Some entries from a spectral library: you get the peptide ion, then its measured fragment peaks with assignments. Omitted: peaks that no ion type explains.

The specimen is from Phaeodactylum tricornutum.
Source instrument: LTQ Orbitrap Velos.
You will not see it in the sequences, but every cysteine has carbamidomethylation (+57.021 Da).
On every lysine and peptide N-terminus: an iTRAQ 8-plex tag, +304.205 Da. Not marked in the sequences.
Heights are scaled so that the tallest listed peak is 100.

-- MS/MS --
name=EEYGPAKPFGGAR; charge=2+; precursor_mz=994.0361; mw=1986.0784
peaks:
- 102.055 12 (immonium E)
- 175.119 39 (y1)
- 302.148 13 (PFG internal)
- 305.207 25 (whole tag)
- 343.173 10 (y4-NH3)
- 406.255 23 (a1)
- 430.209 15 (PFGGA internal)
- 434.250 100 (b1)
- 535.294 19 (a2)
- 563.289 49 (b2)
- 587.288 38 (y6-NH3)
- 601.399 12 (PAK internal)
- 604.317 84 (y6)
- 698.364 22 (a3)
- 726.354 19 (b3)
- 783.379 21 (b4)
- 951.466 13 (b6)
- 1204.706 21 (y9)
- 1261.736 32 (y10)
- 1424.783 23 (y11)
- 1425.773 30 (y11+i)
Estimated probability: 0.99